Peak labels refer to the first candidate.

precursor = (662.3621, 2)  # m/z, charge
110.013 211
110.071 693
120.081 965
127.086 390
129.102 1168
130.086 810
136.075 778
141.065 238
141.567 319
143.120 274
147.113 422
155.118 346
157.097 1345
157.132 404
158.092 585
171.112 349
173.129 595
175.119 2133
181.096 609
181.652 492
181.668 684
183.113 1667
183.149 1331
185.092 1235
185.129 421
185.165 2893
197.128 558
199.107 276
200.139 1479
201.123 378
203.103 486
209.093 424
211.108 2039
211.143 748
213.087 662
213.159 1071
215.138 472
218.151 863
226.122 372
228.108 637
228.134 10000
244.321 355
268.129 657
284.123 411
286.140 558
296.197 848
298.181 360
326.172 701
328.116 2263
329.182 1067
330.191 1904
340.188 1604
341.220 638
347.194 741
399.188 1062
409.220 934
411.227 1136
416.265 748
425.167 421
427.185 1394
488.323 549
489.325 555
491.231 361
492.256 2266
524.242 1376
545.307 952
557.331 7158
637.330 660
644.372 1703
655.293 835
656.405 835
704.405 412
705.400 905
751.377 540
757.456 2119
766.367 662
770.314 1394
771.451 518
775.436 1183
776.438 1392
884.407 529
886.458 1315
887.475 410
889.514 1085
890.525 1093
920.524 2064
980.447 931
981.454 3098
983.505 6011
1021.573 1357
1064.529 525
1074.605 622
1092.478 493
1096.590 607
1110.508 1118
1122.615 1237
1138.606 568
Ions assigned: 129.102 y1-H2O; 130.086 y1-NH3; 147.113 y1; 200.139 a2; 201.123 y2-NH3; 211.108 b2-NH3; 218.151 y2; 228.134 b2; 326.172 internal-LPD; 328.116 internal-PDD; 329.182 y3-H2O; 340.188 internal-PIE; 341.220 b3; 347.194 y3; 411.227 internal-PIEA; 427.185 internal-PDDV; 492.256 y9^2; 557.331 y5; 656.405 y6; 886.458 y8; 983.505 y9; 1096.590 y10
Call: LNLPDDVPIEAK
Reliability: 0.99
PTMs: none; Calculated mass: 1322.7082 Da; Error: +1.1 ppm; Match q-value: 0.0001; Source protein: Protein translocase subunit SecA 1 (secA1, P9WGP5); Position in protein: 606-617; Observed mass: 1322.710 Da
Further peaks fit a co-eluting peptide: TTTTYLVEAGLR, 2+, precursor 662.86. Ions: 175.119 y1; 203.103 b2; 416.265 y4; 545.307 y5; 644.372 y6; 757.456 y7; 920.524 y8; 1021.573 y9; 1122.615 y10

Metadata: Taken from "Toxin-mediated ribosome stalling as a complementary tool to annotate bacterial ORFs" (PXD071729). The sample is from Mycobacterium tuberculosis H37Rv. Protease for the digest: trypsin. The instrument in this experiment was Orbitrap Eclipse.